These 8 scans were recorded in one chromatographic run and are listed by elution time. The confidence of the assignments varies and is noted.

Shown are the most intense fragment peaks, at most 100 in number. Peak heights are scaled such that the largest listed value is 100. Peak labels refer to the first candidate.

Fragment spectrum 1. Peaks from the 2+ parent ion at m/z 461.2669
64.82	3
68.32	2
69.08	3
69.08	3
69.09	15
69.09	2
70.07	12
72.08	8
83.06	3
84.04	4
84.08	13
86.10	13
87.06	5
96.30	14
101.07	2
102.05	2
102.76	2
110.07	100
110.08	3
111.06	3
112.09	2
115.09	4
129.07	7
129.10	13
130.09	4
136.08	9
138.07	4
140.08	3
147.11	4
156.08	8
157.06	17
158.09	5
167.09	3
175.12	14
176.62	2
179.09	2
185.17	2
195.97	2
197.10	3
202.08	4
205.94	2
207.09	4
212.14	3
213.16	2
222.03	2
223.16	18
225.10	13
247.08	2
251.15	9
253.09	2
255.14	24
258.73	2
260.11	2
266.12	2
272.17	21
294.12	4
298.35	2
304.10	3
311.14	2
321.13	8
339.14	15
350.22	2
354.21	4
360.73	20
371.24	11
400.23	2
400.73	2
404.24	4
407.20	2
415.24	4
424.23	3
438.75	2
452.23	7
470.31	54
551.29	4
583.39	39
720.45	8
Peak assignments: {"70.07": "immonium P", "72.08": "immonium V", "86.10": "immonium L/I", "87.06": "a1", "110.07": "immonium H", "112.09": "immonium R-NH3", "158.09": "y1-NH3", "175.12": "y1", "185.17": "int IV-CO", "197.10": "int SH-CO", "202.08": "b2", "207.09": "int SH-H2O", "213.16": "int IV", "223.16": "int HI-CO", "225.10": "int SH", "251.15": "int HI", "255.14": "y2-NH3", "272.17": "y2", "311.14": "a3", "321.13": "b3-H2O", "339.14": "b3", "354.21": "y3-NH3", "360.73": "y6++", "371.24": "y3", "404.24": "y7++", "424.23": "a4", "452.23": "b4", "470.31": "y4", "551.29": "b5", "583.39": "y5", "720.45": "y6"}
Putative peptide: [+57.0215]-GSHIVVPR, fairly confident, 90%
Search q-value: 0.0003 | From protein: Aerobic glycerol-3-phosphate dehydrogenase (glpD, P13035) | Stretches of unproven order: none

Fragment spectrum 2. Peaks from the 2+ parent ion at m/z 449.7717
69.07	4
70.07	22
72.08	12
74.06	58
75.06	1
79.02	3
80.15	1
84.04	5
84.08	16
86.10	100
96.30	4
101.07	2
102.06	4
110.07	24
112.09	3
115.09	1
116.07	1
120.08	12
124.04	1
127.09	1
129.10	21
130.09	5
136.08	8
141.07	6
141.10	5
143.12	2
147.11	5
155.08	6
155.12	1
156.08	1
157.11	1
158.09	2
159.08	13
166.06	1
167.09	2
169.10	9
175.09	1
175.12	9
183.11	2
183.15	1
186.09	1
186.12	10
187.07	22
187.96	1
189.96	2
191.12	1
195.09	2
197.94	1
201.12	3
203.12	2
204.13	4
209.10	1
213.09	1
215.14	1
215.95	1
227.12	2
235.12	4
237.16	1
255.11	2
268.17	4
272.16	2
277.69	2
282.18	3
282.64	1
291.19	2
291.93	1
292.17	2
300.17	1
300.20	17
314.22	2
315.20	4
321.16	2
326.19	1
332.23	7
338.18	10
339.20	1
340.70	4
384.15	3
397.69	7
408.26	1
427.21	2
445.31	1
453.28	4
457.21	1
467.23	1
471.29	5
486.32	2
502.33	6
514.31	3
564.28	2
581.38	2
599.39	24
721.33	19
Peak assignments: {"70.07": "immonium P", "84.04": "immonium E-H2O", "84.08": "immonium K-NH3", "86.10": "immonium L/I", "102.06": "immonium E", "129.10": "y1-H2O", "130.09": "y1-NH3", "147.11": "y1", "159.08": "a2", "187.07": "b2", "268.17": "int IPG", "272.16": "a3", "300.20": "y5++", "314.22": "y2-H2O", "315.20": "y2-NH3", "332.23": "y2", "445.31": "y3", "453.28": "int PGLK[+57.0215]", "502.33": "y4", "599.39": "y5"}
Putative peptide: GEIPGLK[+57.0215]K, leaning, 75%

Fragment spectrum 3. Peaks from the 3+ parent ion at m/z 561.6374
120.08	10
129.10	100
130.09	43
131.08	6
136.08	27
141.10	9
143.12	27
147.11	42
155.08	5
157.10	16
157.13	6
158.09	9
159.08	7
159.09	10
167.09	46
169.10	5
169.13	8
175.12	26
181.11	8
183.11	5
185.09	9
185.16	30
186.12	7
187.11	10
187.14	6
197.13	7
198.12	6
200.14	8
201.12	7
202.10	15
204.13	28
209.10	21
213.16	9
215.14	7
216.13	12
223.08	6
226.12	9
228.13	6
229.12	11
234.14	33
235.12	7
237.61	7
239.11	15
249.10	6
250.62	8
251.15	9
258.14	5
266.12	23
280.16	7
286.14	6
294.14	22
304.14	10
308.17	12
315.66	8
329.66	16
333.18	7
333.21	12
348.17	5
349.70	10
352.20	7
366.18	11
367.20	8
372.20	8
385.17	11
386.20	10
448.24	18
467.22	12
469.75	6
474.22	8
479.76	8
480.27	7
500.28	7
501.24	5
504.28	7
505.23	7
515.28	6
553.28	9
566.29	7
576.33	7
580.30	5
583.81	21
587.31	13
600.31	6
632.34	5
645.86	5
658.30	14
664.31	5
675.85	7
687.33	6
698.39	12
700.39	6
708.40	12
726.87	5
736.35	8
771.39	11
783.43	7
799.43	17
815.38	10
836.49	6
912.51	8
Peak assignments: {"129.10": "y1-H2O", "130.09": "y1-NH3", "147.11": "y1", "157.10": "a2", "185.09": "b2", "216.13": "y2-H2O", "234.14": "y2", "294.14": "b5++", "304.14": "b3-H2O", "329.66": "b6++", "333.21": "y3", "349.70": "y6++", "352.20": "int ITH", "366.18": "int HLD", "386.20": "b7++", "448.24": "y4", "467.22": "int THLD", "474.22": "int HAH[+57.0215]A", "500.28": "y13+++", "645.86": "y11++", "658.30": "b6", "675.85": "b12++", "698.39": "y6", "771.39": "b7", "799.43": "y7", "912.51": "y8"}
Putative peptide: SPHAH[+57.0215]ALITHLDVSK, leaning, 80%

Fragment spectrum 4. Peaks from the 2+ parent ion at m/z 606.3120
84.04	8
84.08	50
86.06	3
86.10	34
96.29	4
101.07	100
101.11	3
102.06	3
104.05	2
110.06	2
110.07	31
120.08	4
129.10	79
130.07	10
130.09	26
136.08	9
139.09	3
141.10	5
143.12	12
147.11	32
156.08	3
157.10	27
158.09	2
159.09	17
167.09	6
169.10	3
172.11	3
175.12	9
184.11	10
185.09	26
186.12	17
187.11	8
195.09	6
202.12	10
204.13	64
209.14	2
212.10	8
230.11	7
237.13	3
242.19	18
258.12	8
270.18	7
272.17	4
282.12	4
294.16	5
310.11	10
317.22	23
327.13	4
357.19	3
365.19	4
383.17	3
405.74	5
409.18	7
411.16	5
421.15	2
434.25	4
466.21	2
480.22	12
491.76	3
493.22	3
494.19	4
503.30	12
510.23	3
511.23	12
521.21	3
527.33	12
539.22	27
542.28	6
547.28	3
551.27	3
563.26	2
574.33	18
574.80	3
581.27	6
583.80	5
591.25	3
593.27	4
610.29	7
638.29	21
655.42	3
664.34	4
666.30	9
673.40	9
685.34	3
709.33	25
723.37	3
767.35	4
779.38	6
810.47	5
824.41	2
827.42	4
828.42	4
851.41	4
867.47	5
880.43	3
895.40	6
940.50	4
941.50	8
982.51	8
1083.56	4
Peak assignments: {"84.08": "immonium K-NH3", "86.10": "immonium L/I", "101.07": "a1", "101.11": "immonium K", "110.07": "immonium H", "129.10": "y1-H2O", "130.09": "y1-NH3", "147.11": "y1", "159.09": "immonium W", "167.09": "int GH-CO", "186.12": "y2-H2O", "187.11": "y2-NH3", "195.09": "int GH", "202.12": "a2", "204.13": "y2", "209.14": "int HV-CO", "212.10": "b2-H2O", "230.11": "b2", "237.13": "int HV", "258.12": "int AW", "294.16": "int GHV", "310.11": "int DGH", "317.22": "y3", "327.13": "b3-H2O", "357.19": "int VAW", "365.19": "int GHVA", "405.74": "y7++", "409.18": "int DGHV", "411.16": "int TDGH", "434.25": "y8++", "491.76": "y9++", "503.30": "y4", "511.23": "a5", "521.21": "b5-H2O", "539.22": "b5", "542.28": "y10++", "574.33": "y5", "610.29": "a6", "638.29": "b6", "673.40": "y6", "709.33": "b7", "810.47": "y7", "895.40": "b8", "982.51": "y9", "1083.56": "y10"}
Putative peptide: [+57.0215]-ATDGHVAWLGK, fairly confident, 90%
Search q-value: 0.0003 | From protein: Oligopeptide transport ATP-binding protein OppF (oppF, P77737) | Stretches of unproven order: none

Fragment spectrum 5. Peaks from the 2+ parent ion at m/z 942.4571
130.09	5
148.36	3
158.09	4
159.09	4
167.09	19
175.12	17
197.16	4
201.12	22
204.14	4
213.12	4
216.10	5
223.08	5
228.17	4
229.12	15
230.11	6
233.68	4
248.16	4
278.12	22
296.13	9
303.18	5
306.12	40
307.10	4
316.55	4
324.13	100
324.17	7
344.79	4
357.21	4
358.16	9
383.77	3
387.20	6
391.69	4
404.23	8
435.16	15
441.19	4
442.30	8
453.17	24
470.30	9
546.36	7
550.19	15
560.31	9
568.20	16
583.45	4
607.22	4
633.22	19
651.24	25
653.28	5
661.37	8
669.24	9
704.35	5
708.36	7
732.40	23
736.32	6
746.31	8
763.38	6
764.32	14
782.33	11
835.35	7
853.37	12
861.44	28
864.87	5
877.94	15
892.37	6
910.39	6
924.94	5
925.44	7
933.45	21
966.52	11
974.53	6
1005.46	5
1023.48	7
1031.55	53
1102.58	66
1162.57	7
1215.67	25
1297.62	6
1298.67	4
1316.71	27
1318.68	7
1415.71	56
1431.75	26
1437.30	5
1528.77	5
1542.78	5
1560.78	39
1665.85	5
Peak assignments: {"158.09": "y1-NH3", "175.12": "y1", "201.12": "int VT", "230.11": "int TQ", "296.13": "a2", "303.18": "y2", "306.12": "b2-H2O", "324.13": "b2", "387.20": "y3-NH3", "404.23": "y3", "435.16": "b3-H2O", "453.17": "b3", "550.19": "b4-H2O", "560.31": "y5", "568.20": "b4", "651.24": "b5-H2O", "661.37": "y6", "669.24": "b5", "732.40": "y7", "764.32": "b6-H2O", "782.33": "b6", "835.35": "b7-H2O", "853.37": "b7", "861.44": "y8", "877.94": "y16++", "892.37": "b8-H2O", "910.39": "b8", "933.45": "precursor-H2O++", "974.53": "y9", "1005.46": "b9-H2O", "1023.48": "b9", "1031.55": "y10", "1102.58": "y11", "1215.67": "y12", "1316.71": "y13", "1431.75": "y14", "1542.78": "y15-H2O", "1560.78": "y15"}
Putative peptide: EH[+57.0215]EDTLAGIEATGVTQR, tentative, 50%; else [+57.0215]-EHEDTLAGIEATGVTQR, doubtful, 25%
Localization is not certain.

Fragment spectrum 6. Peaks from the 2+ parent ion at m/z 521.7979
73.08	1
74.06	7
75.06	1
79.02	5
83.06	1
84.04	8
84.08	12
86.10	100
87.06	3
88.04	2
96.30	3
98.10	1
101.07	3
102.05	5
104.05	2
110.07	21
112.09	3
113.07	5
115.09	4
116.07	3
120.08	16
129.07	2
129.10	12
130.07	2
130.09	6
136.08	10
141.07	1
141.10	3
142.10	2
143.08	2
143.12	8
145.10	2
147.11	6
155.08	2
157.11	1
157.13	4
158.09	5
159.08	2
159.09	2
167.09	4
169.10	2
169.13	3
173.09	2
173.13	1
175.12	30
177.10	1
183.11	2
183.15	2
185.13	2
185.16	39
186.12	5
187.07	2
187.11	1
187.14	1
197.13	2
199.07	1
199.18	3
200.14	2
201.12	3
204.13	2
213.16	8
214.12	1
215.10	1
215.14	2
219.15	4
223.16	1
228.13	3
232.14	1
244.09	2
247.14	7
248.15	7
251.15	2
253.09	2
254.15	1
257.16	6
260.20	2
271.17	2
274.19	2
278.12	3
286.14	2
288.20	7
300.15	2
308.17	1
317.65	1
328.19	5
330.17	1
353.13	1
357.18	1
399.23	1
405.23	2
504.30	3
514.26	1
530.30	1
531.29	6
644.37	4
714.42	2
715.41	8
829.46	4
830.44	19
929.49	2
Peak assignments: {"84.04": "immonium Q-NH3", "86.10": "immonium L/I", "88.04": "immonium D", "101.07": "immonium Q", "112.09": "immonium R-NH3", "157.11": "y1-H2O", "157.13": "int AI-CO", "158.09": "y1-NH3", "159.08": "int DA-CO", "175.12": "y1", "185.13": "int AI", "185.16": "a2", "187.07": "int DA", "187.11": "int VD-CO", "213.16": "b2", "215.10": "int VD", "244.09": "int N[+0.9840]Q", "271.17": "y2-NH3", "286.14": "int VDA", "288.20": "y2", "300.15": "int DAI", "328.19": "b3", "357.18": "int IN[+0.9840]Q", "399.23": "b4", "514.26": "y4-NH3", "531.29": "y4", "644.37": "y5", "715.41": "y6", "830.44": "y7"}
Putative peptide: LVDAIN[+0.9840]QLR, leaning, 65%; else LVDAINQ[+0.9840]LR, doubtful, 35%
Localization is not certain.
From protein: Aspartate ammonia-lyase (aspA, Q8XDS0)

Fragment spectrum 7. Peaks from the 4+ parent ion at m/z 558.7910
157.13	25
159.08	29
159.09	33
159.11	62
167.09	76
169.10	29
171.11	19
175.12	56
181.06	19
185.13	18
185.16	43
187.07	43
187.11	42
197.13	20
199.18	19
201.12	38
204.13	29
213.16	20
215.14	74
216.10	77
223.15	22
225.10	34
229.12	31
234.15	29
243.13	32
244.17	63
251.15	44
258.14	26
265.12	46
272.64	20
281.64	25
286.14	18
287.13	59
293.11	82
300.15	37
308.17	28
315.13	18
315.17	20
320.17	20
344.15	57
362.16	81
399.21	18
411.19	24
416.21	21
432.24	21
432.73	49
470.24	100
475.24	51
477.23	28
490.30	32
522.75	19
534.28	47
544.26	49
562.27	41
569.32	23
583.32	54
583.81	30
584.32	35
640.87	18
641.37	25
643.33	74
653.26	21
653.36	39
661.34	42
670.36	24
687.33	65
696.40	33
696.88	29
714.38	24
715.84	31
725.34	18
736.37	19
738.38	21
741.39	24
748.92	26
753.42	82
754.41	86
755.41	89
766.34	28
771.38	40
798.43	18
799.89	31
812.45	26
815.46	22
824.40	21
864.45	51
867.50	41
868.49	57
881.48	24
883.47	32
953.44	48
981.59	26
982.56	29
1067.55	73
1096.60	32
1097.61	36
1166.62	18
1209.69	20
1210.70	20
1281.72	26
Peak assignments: {"225.10": "b2", "229.12": "b4-H2O++", "258.14": "y2-H2O", "272.64": "b5-H2O++", "281.64": "b5++", "286.14": "int VGE", "315.13": "int GEQ", "344.15": "b3-H2O", "362.16": "b3", "432.24": "y7-H2O++", "432.73": "y7-NH3++", "470.24": "y3", "475.24": "b4", "477.23": "b8++", "534.28": "y9++", "544.26": "b5-H2O", "562.27": "b5", "583.32": "y4", "583.81": "y10++", "584.32": "y10++ isotope", "643.33": "b6-H2O", "661.34": "b6", "696.40": "y5", "753.42": "y6", "824.40": "b7", "864.45": "y7-NH3", "881.48": "y7", "953.44": "b8", "1067.55": "y9", "1166.62": "y10"}
Putative peptide: SHHISVYEIVGEQGLLH[+57.0215]EK, tentative, 55%; else SHHISVYEIVGEQGLLHEK[+57.0215], doubtful, 10%; else SHHISVYEIVGEQGLLHE[+57.0215]K, doubtful, 5%
Localization is not certain.

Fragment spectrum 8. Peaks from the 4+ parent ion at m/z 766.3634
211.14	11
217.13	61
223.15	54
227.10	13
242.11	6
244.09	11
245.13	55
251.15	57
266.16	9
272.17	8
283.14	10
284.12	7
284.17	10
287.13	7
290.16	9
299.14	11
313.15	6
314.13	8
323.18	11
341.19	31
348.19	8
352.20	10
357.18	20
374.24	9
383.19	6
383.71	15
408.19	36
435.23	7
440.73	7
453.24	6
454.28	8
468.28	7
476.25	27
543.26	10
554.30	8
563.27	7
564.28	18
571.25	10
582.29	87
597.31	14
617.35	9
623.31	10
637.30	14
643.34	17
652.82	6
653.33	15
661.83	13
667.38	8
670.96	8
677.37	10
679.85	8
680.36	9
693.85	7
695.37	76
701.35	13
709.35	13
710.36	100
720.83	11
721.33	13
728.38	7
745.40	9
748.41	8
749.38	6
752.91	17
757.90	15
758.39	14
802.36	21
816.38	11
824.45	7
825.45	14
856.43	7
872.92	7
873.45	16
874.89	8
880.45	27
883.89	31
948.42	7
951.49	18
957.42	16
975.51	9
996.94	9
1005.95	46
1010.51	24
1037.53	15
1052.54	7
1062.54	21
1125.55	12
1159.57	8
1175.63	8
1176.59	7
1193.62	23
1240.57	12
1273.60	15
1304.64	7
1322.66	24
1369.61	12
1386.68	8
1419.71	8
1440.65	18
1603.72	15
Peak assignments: {"217.13": "int PF-CO", "223.15": "a2", "245.13": "int PF", "251.15": "b2", "287.13": "int NAT", "323.18": "y2-H2O", "341.19": "y2", "348.19": "b6++", "352.20": "b3", "383.71": "b7++", "408.19": "int PFY", "435.23": "b4-H2O", "440.73": "b8++", "453.24": "b4", "454.28": "y3", "476.25": "b9++", "563.27": "y8++", "564.28": "b5-H2O", "571.25": "int PFYY", "582.29": "b5", "617.35": "y4", "670.96": "y15+++", "677.37": "b6-H2O", "695.37": "b6", "720.83": "y11++", "721.33": "y11++ isotope", "728.38": "y5-NH3", "745.40": "y5", "802.36": "y12++", "856.43": "y6-NH3", "873.45": "y6", "874.89": "y13-H2O++", "880.45": "b8", "883.89": "y13++", "948.42": "y14-H2O++", "951.49": "b9", "957.42": "y14++", "996.94": "y15-H2O++", "1005.95": "y15++", "1010.51": "y7", "1052.54": "b10", "1125.55": "y8", "1240.57": "y9", "1369.61": "y10", "1440.65": "y11", "1603.72": "y12"}
Putative peptide: HITTEIANATPFYYAEDDHQQYLH[+57.0215]K, leaning, 70%

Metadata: The sample was prepared from Escherichia coli. Peptides were generated by digestion with trypsin. The instrument in this experiment was Q Exactive; ions were fragmented by HCD.